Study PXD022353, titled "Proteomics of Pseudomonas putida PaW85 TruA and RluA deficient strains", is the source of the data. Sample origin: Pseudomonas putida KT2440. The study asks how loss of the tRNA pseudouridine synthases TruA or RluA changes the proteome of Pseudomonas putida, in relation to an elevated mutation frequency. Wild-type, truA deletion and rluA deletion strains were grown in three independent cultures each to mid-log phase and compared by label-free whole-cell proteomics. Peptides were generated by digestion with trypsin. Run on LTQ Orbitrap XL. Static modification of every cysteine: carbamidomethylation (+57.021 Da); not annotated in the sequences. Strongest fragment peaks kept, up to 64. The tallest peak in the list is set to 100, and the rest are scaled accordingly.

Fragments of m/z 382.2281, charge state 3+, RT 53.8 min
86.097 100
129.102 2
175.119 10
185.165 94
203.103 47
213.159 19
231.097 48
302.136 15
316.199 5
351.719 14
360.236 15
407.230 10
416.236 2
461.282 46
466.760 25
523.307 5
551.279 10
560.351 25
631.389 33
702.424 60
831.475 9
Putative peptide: VLTEAAVTGKR 0.99
Mods: none
Error: +1.1 ppm
Intensity explained: 98%
Protein match: DNA-directed RNA polymerase subunit beta' (rpoC, Q88QP1)
Protein's organism: Pseudomonas putida
Observed mass: 1143.662 Da
Order not shown by the fragments: G9-K10
Fragment matches:
y1: 175.119
y3: 360.236
y4: 461.282
y5: 560.351
y6: 631.389
y6++: 316.199
y7: 702.424
y7++: 351.719
y8: 831.475
y8++: 416.236
y9++: 466.760
y10++: 523.307
b2: 213.159
y8-H2O++: 407.230
a2: 185.165
internal TE-CO: 203.103
internal TE: 231.097
internal TEA: 302.136
imm(L/I): 86.097